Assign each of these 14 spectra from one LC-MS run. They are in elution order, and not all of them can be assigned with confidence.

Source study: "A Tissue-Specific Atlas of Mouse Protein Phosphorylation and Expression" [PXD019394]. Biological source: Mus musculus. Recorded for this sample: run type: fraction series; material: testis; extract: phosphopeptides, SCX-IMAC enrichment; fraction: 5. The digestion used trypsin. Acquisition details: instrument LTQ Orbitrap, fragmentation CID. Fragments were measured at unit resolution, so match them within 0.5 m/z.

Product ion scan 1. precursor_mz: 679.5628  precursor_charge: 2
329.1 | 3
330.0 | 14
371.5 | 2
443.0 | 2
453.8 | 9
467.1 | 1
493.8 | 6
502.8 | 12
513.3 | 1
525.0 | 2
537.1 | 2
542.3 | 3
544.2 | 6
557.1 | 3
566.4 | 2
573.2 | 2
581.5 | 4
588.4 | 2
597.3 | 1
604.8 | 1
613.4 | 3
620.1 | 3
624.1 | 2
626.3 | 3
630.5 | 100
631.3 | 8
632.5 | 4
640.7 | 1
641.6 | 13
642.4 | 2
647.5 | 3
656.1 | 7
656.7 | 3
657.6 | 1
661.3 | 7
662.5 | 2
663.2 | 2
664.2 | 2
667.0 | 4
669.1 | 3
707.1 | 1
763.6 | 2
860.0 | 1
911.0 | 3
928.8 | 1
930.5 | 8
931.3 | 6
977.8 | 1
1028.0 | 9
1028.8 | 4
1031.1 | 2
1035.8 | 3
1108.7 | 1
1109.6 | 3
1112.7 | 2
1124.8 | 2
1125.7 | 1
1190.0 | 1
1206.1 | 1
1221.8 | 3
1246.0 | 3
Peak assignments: none made
Top hit: not identified

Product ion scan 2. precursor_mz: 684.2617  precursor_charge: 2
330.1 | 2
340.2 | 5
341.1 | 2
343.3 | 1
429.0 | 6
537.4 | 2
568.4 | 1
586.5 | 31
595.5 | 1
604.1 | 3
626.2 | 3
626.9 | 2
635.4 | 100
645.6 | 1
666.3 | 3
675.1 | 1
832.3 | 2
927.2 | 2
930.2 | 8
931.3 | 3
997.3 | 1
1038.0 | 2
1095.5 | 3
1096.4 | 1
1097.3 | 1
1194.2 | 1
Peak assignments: none made
Top hit: unassigned

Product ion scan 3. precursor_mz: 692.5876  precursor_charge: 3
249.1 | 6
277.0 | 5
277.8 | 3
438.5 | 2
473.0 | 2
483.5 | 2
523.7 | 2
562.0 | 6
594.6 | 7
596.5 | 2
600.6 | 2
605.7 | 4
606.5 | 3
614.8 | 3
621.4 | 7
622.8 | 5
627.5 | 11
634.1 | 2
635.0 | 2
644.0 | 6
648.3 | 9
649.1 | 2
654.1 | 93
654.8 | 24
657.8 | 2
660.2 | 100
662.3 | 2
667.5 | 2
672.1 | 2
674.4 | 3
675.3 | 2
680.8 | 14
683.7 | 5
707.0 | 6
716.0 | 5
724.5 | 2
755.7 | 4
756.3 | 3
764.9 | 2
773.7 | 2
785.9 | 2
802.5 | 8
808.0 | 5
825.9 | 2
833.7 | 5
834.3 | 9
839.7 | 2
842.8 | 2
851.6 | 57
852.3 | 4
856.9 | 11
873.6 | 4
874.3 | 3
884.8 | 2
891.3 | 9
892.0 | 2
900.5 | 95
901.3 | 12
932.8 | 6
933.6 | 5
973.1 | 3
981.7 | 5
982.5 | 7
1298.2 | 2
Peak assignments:
mz,ion
660.2,prec-H3PO4^3
900.5,y15^2
851.6,b14^2 or y15-H3PO4^2
856.9,y14^2
891.3,y15-H2O^2
932.8,y16-H3PO4^2
249.1,a2
808.0,y14-H3PO4^2
277.0,b2
716.0,y12^2
981.7,y16^2
614.8,y10^2
842.8,b14-H2O^2
473.0,y8-H3PO4^2
Top hit: IYSS(+79.97)DSDEGS(+79.97)EEDKAQR
Estimated confidence: 55%
Other contenders: IYSSDS(+79.97)DEGS(+79.97)EEDKAQR [35%]

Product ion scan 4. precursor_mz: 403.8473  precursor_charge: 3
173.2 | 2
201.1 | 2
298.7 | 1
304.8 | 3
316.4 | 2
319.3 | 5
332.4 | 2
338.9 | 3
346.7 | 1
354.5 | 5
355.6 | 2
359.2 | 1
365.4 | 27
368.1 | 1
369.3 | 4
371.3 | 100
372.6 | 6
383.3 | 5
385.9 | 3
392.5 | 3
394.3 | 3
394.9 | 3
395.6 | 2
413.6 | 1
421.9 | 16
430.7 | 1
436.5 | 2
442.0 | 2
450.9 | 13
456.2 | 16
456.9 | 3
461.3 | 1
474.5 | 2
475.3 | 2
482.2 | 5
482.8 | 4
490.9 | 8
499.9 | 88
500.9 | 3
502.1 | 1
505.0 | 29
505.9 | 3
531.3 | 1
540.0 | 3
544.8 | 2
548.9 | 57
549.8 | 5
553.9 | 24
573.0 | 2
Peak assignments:
mz,ion
371.3,prec-H3PO4^3
499.9,y9-H3PO4^2
548.9,y9^2
505.0,y8^2
365.4,y6^2
456.2,y8-H3PO4^2
421.9,y7^2
383.3,b4-H3PO4
319.3,b5^2
201.1,b2
173.2,a2
475.3,y5-H3PO4
Top hit: LSS(+79.97)LRASTS(+79.97)K
Estimated confidence: 50%
Other contenders: LSS(+79.97)LRAS(+79.97)TSK [20%]; LSS(+79.97)LRAST(+79.97)SK [15%]

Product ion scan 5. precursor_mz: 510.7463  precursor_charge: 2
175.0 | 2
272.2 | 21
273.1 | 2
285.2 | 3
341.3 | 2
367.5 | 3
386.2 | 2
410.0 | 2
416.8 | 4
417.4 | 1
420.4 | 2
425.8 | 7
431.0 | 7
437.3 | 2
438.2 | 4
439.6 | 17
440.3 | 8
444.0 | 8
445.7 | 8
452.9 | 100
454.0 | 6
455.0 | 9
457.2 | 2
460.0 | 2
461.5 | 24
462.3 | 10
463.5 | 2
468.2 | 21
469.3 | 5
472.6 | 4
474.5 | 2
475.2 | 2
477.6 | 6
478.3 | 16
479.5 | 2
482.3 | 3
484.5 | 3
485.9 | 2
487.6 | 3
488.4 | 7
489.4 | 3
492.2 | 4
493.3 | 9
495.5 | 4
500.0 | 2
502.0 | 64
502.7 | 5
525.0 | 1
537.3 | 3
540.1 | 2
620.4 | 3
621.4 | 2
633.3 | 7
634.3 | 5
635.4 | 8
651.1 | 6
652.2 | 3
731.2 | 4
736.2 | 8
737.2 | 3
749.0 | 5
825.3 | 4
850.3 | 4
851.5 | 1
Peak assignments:
mz,ion
502.0,prec-H2O^2
461.5,prec-H3PO4^2
272.2,y2
468.2,y4
455.0,b5-H3PO4
736.2,y6
635.4,y5
633.3,b6-NH3
469.3,y4 isotope
731.2,b7-H2O
850.3,y7
537.3,y5-H3PO4
737.2,y6 isotope
285.2,b3
386.2,b4
851.5,y7 isotope
Top hit: LGNTS(+79.97)PVPR
Estimated confidence: 90%
PTMs: phosphorylation on S5; Calculated mass: 1019.4801 Da; Matched intensity: 38%

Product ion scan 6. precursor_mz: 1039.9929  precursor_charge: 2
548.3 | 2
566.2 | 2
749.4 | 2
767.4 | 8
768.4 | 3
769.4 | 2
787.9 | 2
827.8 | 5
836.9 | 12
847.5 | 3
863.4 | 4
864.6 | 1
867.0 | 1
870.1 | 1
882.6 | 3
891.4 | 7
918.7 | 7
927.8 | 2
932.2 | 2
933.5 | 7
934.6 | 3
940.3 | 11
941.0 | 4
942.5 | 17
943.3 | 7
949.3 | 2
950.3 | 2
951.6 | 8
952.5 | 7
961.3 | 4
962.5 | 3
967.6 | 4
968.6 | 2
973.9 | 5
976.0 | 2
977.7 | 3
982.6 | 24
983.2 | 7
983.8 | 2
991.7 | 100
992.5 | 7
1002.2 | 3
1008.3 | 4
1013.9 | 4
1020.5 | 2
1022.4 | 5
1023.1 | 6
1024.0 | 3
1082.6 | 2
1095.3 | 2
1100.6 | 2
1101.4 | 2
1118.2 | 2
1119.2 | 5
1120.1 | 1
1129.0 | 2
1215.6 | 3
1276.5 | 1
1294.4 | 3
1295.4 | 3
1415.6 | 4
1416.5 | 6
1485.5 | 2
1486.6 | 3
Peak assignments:
mz,ion
836.9,b16-H2O^2
940.3,y17^2
767.4,y7
951.6,y9
863.4,b9-H3PO4
961.3,b9
1415.6,y13
1294.4,b12-H2O
768.4,y7 isotope
1295.4,b12-H2O isotope
1020.5,y10-H3PO4
Top hit: LSPAKS(+79.97)PSLS(+79.97)PSPPSPIEK
Estimated confidence: 40%
Other contenders: LSPAKS(+79.97)PSLSPS(+79.97)PPSPIEK [25%]; LSPAKS(+79.97)PSLSPSPPS(+79.97)PIEK [10%]

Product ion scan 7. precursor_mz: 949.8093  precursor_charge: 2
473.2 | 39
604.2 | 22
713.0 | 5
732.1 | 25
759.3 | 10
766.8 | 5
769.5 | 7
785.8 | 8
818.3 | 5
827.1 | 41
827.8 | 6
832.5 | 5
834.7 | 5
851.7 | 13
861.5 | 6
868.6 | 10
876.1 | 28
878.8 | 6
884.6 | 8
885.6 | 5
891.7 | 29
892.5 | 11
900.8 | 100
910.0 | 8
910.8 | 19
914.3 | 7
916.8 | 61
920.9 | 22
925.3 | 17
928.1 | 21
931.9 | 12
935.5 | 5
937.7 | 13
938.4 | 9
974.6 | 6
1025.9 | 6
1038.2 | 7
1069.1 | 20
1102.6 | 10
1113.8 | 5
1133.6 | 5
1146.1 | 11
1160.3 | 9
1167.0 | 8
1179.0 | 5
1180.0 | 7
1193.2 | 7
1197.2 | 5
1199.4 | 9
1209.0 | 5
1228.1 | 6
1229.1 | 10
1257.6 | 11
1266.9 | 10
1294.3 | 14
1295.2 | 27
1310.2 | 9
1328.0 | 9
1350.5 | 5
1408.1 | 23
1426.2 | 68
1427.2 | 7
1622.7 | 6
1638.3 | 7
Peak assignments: none made
Top hit: none found

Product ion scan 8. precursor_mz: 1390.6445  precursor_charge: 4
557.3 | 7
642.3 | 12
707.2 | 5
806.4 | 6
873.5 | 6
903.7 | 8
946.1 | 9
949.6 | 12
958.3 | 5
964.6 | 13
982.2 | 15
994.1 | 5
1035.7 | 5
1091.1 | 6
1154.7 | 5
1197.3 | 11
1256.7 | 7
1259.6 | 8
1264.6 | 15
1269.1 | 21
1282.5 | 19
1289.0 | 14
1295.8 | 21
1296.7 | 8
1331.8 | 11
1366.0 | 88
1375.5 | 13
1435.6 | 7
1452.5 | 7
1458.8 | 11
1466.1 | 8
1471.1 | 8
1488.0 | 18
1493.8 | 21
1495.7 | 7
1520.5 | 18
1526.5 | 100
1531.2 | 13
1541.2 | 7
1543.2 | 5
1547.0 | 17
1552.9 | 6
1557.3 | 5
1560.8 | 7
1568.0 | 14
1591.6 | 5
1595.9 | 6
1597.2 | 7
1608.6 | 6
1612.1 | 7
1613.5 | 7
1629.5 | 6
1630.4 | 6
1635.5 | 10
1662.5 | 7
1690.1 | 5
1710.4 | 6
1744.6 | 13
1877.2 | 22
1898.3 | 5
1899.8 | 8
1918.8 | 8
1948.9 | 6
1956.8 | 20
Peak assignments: none made
Top hit: unidentified

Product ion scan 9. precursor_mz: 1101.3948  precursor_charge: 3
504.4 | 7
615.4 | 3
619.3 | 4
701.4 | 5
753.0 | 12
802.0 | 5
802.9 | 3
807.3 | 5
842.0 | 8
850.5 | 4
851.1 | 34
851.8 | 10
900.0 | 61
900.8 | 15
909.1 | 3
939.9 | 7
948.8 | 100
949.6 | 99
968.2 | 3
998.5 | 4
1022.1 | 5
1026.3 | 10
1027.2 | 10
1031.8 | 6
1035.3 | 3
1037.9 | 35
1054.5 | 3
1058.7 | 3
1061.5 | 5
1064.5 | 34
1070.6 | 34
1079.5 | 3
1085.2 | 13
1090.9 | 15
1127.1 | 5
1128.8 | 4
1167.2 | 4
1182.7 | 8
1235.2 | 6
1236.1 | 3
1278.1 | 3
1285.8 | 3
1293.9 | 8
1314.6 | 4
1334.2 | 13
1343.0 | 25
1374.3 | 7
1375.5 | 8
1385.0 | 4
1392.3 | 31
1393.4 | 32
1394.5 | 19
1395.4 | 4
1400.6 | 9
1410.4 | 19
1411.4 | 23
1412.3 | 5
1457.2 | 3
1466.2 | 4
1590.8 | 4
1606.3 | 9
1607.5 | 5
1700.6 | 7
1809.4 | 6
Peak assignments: none made
Top hit: none found

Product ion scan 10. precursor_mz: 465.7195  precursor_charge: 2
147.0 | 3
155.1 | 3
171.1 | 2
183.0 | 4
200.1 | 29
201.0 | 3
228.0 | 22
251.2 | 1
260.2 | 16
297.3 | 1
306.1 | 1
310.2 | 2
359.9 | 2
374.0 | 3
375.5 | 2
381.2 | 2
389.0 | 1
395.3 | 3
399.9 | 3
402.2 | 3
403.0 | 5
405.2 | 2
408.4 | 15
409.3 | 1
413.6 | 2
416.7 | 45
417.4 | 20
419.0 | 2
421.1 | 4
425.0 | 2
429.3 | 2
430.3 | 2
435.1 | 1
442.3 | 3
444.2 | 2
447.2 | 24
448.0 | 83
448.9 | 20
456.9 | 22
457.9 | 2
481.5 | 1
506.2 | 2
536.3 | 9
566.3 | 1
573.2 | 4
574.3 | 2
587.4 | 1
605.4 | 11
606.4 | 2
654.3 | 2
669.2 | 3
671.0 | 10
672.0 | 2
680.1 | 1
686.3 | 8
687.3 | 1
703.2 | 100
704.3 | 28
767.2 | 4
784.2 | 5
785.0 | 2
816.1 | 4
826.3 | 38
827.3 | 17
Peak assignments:
mz,ion
703.2,y5
416.7,prec-H3PO4^2
200.1,a2
704.3,y5 isotope
456.9,prec-H2O^2
228.0,b2
260.2,y2
605.4,y5-H3PO4
671.0,b5
536.3,y4
686.3,b6-H3PO4
784.2,b6
573.2,b5-H3PO4
816.1,y6
767.2,b6-NH3
147.0,y1
672.0,b5 isotope
444.2,b4-H3PO4
606.4,y5-H3PO4 isotope
687.3,b6-H3PO4 isotope
Top hit: NLS(+79.97)FEIK
Estimated confidence: 95%
PTMs: phosphorylation on S3; Calculated mass: 929.4259 Da; Matched intensity: 52%

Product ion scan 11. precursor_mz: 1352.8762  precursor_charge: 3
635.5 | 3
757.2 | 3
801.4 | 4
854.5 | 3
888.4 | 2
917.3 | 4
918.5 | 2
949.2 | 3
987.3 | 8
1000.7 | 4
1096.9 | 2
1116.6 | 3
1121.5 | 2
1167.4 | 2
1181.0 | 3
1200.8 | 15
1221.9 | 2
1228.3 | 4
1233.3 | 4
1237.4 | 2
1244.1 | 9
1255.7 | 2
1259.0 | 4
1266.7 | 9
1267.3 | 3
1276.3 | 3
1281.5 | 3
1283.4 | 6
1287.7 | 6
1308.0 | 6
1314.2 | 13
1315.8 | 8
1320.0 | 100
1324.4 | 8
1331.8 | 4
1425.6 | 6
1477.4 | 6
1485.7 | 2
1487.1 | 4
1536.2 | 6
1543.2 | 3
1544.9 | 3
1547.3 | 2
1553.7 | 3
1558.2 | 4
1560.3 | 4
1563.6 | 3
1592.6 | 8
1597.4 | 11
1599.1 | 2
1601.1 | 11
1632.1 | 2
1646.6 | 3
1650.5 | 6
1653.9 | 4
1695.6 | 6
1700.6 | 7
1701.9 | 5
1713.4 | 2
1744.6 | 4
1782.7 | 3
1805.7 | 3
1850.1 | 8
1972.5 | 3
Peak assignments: none made
Top hit: no confident match

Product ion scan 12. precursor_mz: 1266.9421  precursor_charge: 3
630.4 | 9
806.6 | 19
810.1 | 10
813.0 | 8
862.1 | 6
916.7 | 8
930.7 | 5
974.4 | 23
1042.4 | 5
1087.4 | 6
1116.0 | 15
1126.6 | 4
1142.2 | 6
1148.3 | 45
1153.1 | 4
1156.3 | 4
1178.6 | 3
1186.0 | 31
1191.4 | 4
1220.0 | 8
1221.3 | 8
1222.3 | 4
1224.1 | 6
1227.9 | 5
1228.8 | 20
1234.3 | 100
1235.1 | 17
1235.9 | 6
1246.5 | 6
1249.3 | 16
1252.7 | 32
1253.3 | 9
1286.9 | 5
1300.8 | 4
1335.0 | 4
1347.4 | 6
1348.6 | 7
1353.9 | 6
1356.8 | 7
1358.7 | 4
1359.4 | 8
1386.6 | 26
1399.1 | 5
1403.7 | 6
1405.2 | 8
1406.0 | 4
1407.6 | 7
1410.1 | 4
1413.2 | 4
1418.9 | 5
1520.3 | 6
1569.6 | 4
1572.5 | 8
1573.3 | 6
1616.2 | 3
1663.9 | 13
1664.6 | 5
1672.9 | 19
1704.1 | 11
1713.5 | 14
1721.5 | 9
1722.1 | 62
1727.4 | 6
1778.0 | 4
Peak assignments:
mz,ion
1234.3,prec-H3PO4^3
1186.0,b34^3 or b35-H3PO4^3
1672.9,y19 or b31^2
1663.9,b31-H2O^2
1721.5,b32^2
1359.4,b24^2
1348.6,y15
1778.0,b35-H3PO4^2
Top hit: QPDY(+79.97)S(+79.97)DKLKQM(+15.99)LVPHGLLGPGPVANGFPPGGPGGPK
Estimated confidence: 40%
Other contenders: DVGDEPLQMGILQQWQLTLYGS(+79.97)MWSPVDIKDR [10%]

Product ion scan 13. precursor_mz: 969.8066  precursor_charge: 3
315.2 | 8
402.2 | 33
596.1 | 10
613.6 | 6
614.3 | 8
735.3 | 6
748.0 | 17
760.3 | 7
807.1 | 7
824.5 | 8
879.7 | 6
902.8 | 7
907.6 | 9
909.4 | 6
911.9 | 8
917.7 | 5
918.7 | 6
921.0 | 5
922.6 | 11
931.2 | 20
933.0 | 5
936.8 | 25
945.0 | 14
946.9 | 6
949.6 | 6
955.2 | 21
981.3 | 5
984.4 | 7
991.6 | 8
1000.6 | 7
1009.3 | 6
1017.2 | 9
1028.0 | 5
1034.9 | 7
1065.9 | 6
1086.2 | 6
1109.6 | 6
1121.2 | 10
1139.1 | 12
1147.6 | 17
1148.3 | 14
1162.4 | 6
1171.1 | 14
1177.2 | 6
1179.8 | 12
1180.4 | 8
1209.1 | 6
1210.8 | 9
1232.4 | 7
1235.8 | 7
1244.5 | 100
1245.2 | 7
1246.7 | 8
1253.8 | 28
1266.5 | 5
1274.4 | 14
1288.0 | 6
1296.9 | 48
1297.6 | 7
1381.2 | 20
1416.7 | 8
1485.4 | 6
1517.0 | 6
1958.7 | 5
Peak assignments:
mz,ion
1244.5,b23-H2O^2
1296.9,b24^2
402.2,y4
1253.8,b23^2
1381.2,b26^2
1147.6,y21^2
1171.1,b22-H2O^2
1179.8,b22^2
596.1,b6-H2O
907.6,y8
824.5,b8
614.3,b6
1416.7,b13
315.2,y3
807.1,b15-H2O^2
Top hit: SLVQDAPLSDC(+57.02)TETIEGLAEQTFSPAK
Estimated confidence: 90%
PTMs: carbamidomethylation on C11; Calculated mass: 2906.3855 Da; Matched intensity: 45%

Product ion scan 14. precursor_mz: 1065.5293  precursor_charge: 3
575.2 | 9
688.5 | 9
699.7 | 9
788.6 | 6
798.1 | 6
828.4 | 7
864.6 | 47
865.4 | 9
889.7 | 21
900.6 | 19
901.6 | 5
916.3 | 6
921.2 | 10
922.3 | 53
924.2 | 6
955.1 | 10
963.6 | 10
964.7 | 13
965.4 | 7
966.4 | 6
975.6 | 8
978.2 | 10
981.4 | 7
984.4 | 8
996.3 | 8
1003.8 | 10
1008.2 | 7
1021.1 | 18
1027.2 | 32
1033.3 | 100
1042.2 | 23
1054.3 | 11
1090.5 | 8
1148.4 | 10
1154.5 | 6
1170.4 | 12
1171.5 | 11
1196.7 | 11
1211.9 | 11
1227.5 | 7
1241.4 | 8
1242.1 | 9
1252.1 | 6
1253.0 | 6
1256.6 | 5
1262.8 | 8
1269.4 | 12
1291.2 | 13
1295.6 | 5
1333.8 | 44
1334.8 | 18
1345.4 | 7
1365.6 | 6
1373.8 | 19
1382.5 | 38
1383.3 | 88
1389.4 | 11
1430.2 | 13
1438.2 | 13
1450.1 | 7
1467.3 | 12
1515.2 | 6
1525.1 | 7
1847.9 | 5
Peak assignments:
mz,ion
1033.3,prec-H3PO4^3
922.3,y26^3
864.6,y16^2
1333.8,y25^2
1382.5,y26^2
1042.2,y19^2
1021.1,b20-H3PO4^2
1438.2,y27-H2O^2
1269.4,y12
1170.4,y11
1467.3,b14 or b28^2
921.2,y17^2
1003.8,b19-H2O^2
963.6,b19-H3PO4^2 or b18^2
1148.4,b22^2
575.2,y5
1241.4,y24-H2O^2 or b12
1090.5,y20-H2O^2
1008.2,y28^3
981.4,y9-H2O
798.1,b15^2
Top hit: ATEEPS(+79.97)GTGSDELIKSDQVNGVLVLSLLDK
Estimated confidence: 45%
Other contenders: ATEEPSGT(+79.97)GSDELIKSDQVNGVLVLSLLDK [25%]; ATEEPSGTGS(+79.97)DELIKSDQVNGVLVLSLLDK [20%]